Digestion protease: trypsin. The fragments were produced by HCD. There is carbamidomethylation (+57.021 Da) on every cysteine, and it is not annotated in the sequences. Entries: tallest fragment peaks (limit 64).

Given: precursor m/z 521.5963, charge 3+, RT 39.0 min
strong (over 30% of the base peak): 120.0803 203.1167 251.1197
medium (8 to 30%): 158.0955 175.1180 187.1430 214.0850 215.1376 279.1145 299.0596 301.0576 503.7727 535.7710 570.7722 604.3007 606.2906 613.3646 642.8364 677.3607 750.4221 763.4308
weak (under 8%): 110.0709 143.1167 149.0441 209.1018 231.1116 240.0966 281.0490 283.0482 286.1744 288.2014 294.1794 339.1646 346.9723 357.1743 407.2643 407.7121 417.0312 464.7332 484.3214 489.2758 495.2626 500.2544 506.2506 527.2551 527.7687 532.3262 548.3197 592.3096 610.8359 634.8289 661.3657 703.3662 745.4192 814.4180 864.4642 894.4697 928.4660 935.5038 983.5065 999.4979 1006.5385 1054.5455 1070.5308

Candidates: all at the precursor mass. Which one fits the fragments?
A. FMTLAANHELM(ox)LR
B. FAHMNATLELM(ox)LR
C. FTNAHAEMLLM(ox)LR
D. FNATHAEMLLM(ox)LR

A (FMTLAANHELM(ox)LR). b and y ions with a match: 15 for A, 5 for B, 3 for C and 3 for D.

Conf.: very high
Fragment matches: 175.1180 [y1], 288.2014 [y2], 548.3197 [y4], 677.3607 [y5], 814.4180 [y6], 407.7121 [y6++], 928.4660 [y7], 464.7332 [y7++], 999.4979 [y8], 500.2544 [y8++], 1070.5308 [y9], 535.7710 [y9++], 592.3096 [y10++], 642.8364 [y11++], 279.1145 [b2], 484.3214 [y4-CH4SO], 613.3646 [y5-CH4SO], 750.4221 [y6-CH4SO], 864.4642 [y7-CH4SO], 935.5038 [y8-CH4SO], 1006.5385 [y9-CH4SO], 503.7727 [y9-CH4SO++], 527.2551 [y9-NH3++], 610.8359 [y11-CH4SO++], 251.1197 [a2], 286.1744 [int TLA], 110.0709 [imm H], 120.0803 [imm F]